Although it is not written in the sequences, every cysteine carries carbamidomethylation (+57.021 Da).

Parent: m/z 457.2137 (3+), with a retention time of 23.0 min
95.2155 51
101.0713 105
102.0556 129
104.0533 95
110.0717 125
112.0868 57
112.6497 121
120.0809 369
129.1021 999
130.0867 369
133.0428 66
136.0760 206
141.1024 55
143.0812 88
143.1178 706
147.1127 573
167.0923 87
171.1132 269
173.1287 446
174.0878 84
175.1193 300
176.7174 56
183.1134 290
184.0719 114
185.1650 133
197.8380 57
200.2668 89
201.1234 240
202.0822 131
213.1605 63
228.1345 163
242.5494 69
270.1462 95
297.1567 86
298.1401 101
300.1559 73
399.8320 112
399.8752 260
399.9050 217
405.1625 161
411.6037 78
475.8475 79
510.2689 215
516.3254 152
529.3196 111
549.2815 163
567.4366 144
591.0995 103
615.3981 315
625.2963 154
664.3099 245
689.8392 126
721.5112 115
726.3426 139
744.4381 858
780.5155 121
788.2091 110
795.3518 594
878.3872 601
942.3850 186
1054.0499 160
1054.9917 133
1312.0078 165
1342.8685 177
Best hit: INSIM(+15.99)MDNCKK
Match confidence: 98%
PTMs: oxidation on M5; Calculated mass: 1368.6200 Da; Precursor error: -0.5 ppm; Bond coverage: 6 of 10; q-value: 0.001; From protein: Adenylyl cyclase-associated protein (G4LVI8); Residues: 371-381; Species: Schistosoma mansoni
Marked peaks:
95.2155 51 ?
101.0713 105 ?
102.0556 129 ?
104.0533 95 M immonium
110.0717 125 ?
112.0868 57 ?
112.6497 121 ?
120.0809 369 ?
129.1021 999 y1-H2O
130.0867 369 y1-NH3
133.0428 66 C(cam) immonium
136.0760 206 ?
141.1024 55 ?
143.0812 88 ?
143.1178 706 ?
147.1127 573 y1
167.0923 87 ?
171.1132 269 ?
173.1287 446 ?
174.0878 84 ?
175.1193 300 ?
176.7174 56 ?
183.1134 290 ?
184.0719 114 ?
185.1650 133 ?
197.8380 57 ?
200.2668 89 ?
201.1234 240 ?
202.0822 131 ?
213.1605 63 ?
228.1345 163 b2
242.5494 69 ?
270.1462 95 ?
297.1567 86 b3-H2O
298.1401 101 b3-NH3
300.1559 73 ?
399.8320 112 ?
399.8752 260 ?
399.9050 217 ?
405.1625 161 ?
411.6037 78 ?
475.8475 79 ?
510.2689 215 ?
516.3254 152 ?
529.3196 111 ?
549.2815 163 y4
567.4366 144 ?
591.0995 103 ?
615.3981 315 ?
625.2963 154 ?
664.3099 245 y5
689.8392 126 ?
721.5112 115 ?
726.3426 139 ?
744.4381 858 ?
780.5155 121 ?
788.2091 110 ?
795.3518 594 y6
878.3872 601 y7-CH4SO
942.3850 186 y7
1054.0499 160 ?
1054.9917 133 ?
1312.0078 165 ?
1342.8685 177 ?

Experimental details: The sample material stems from Schistosoma mansoni. Recorded for this sample: material: esophageal fragment; time: adult, 45 days after mouse infection. Proteolysis: trypsin.